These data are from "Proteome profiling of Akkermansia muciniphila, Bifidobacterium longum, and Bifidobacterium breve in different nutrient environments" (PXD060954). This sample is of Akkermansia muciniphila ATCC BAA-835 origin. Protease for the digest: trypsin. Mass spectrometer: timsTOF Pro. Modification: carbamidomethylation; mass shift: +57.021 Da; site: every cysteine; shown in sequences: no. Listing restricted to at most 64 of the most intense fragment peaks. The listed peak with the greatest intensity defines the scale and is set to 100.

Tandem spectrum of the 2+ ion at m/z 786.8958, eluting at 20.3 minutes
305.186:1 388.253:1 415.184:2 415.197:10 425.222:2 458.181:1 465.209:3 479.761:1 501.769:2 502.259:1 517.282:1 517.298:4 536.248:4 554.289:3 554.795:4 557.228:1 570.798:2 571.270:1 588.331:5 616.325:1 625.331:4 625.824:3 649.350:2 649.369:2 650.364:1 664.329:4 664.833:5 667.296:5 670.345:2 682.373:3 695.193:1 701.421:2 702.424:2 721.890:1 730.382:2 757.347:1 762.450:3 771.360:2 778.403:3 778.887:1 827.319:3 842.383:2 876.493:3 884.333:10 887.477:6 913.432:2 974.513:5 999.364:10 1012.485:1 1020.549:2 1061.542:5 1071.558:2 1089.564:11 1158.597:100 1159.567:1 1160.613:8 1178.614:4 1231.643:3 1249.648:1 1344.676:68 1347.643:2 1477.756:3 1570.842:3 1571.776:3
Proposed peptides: {"DIWPSSGEIAEAVAK": "uncertain", "DLWPSSGEIAEAVAK": "outside chance"}
The sequence fits with Ile and with Leu.
Neutral mass: 1571.777 Da
Fragment matches for the first candidate: 388.253 is y4 | 517.298 is y5 | 588.331 is y6 | 701.421 is y7 | 887.477 is y9 | 974.513 is y10 | 1061.542 is y11 | 1158.597 is y12 | 1344.676 is y13 | 415.197 is b3 | 570.798 is y12-H2O^2 | 664.329 is y13-NH3^2 | 571.270 is internal PSSGEI | 664.833 is y13-NH3^2 M+1
Probably co-isolated: DGIIHLINSGSAALDGCMACTGK, charge 3, m/z 787.70; its peaks: 465.209 is y4 | 536.248 is y5 | 649.369 is b6 | 762.450 is b7 | 827.319 is y7 | 876.493 is b8 | 999.364 is y9 | 1020.549 is b10 | 1178.614 is b12 | 1249.648 is b13 | 1477.756 is b15